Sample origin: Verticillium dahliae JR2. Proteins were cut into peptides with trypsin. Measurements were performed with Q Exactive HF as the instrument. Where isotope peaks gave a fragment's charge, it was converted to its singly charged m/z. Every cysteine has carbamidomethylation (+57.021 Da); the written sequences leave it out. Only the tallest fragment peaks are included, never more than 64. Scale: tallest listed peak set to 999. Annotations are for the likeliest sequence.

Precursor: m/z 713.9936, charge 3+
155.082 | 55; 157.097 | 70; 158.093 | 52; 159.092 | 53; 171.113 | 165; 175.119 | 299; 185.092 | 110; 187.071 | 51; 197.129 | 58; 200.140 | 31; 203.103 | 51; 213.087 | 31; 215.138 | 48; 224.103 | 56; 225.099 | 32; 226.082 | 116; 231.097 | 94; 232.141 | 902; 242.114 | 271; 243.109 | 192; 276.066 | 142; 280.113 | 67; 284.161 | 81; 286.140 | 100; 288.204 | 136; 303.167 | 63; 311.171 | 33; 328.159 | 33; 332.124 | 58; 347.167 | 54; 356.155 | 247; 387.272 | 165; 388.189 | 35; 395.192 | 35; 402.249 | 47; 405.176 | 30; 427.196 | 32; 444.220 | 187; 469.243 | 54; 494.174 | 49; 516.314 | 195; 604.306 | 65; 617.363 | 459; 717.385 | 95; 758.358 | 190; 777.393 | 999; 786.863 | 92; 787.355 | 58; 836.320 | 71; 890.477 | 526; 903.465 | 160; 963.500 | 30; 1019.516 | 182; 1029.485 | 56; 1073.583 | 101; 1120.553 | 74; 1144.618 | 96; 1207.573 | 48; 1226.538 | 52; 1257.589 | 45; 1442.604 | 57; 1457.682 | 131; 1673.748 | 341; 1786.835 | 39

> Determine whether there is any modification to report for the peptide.
No modification to report.

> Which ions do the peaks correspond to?
y1 175.119 | y2 288.204 | y3 387.272 | y4 516.314 | y5 617.363 | y6 777.393 | y7 890.477 | y8 1019.516 | y10^2 604.306 | b2 171.113 | b3 286.140 | b8 836.320 | y1-17 158.093 | int(GP) 155.082 | int(PS-28) 157.097 | int(PS) 185.092 | int(GE) 187.071 | int(TE-28) 203.103 | int(TE-18) 213.087 | int(GPS-18) 224.103 | int(TE) 231.097 | int(GPS) 242.114 | int(DC) 276.066 | int(CFGE) 494.174

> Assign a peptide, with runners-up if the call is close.
1) AVDCFGEGPSTEICTEVLR (99%)

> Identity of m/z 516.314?
The peak at m/z 516.314 is the ion y4, which here means the last 4 residues (EVLR), charge 1+.